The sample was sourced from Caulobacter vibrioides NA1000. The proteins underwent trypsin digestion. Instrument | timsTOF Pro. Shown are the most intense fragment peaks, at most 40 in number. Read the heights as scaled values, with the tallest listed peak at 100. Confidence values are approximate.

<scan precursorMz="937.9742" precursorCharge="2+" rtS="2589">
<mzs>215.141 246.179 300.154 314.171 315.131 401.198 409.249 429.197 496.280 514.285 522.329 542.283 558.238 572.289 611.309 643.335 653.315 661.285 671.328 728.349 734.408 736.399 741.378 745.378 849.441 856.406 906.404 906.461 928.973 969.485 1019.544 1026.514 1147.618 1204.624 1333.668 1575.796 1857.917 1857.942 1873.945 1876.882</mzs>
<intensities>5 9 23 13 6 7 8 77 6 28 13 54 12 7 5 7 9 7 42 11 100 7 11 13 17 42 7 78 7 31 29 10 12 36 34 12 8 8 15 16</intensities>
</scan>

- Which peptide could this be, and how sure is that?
    DLAELEGQLGDPDLYVK - almost certain

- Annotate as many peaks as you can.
  246.179 y2 +VK
409.249 y3 +Y
522.329 y4 +L
734.408 y6 +PD
849.441 y7 +D
906.461 y8 +G
1019.544 y9 +L
1204.624 y11 +GQ
1333.668 y12 +E
1575.796 y14 +EL
300.154 b3 +DLA
429.197 b4 +E
542.283 b5 +L
671.328 b6 +E
728.349 b7 +G
856.406 b8 +Q
969.485 b9 +L
1026.514 b10 +G
653.315 b6-H2O
514.285 a5
643.335 a6
928.973 parent-H2O 2+
314.171 LAE internal
315.131 EGQ internal

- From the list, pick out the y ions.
  y2, y3, y4, y6, y7, y8, y9, y11, y12 and y14.